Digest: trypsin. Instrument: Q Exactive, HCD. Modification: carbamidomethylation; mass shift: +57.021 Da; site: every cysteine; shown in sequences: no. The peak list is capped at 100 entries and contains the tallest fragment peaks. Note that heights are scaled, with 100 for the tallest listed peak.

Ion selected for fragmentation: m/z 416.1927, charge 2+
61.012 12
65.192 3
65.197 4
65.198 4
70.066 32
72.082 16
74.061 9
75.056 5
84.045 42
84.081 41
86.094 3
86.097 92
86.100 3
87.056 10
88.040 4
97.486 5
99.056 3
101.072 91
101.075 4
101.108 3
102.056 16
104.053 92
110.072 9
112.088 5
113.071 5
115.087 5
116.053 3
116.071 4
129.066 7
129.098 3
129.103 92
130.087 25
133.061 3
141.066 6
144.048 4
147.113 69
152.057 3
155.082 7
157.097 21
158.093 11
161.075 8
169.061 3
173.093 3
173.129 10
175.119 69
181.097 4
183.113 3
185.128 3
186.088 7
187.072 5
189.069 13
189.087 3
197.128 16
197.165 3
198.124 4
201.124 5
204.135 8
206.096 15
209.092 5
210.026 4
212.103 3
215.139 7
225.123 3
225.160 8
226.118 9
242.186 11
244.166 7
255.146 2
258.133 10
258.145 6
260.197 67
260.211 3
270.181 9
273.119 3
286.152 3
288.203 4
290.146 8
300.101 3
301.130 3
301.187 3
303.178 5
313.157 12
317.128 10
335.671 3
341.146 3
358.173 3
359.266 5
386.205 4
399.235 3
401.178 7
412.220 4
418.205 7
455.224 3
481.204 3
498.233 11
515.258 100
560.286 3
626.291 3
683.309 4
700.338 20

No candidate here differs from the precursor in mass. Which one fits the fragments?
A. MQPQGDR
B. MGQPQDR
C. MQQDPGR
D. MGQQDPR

Chosen: B (MGQPQDR).

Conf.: near certain, 99%
Identified fragments: 175.119: y1, 290.146: y2, 418.205: y3, 515.258: y4, 258.133: y4++, 700.338: y6, 189.069: b2, 317.128: b3, 158.093: y1-NH3, 273.119: y2-NH3, 401.178: y3-NH3, 498.233: y4-NH3, 626.291: y5-NH3, 313.157: y5-H2O++, 683.309: y6-NH3, 300.101: b3-NH3, 161.075: a2, 341.146: PQD internal, 70.066: Imm-P, 84.045: Imm-Q-NH3, 88.040: Imm-D, 101.072: Imm-Q, 104.053: Imm-M, 112.088: Imm-R-NH3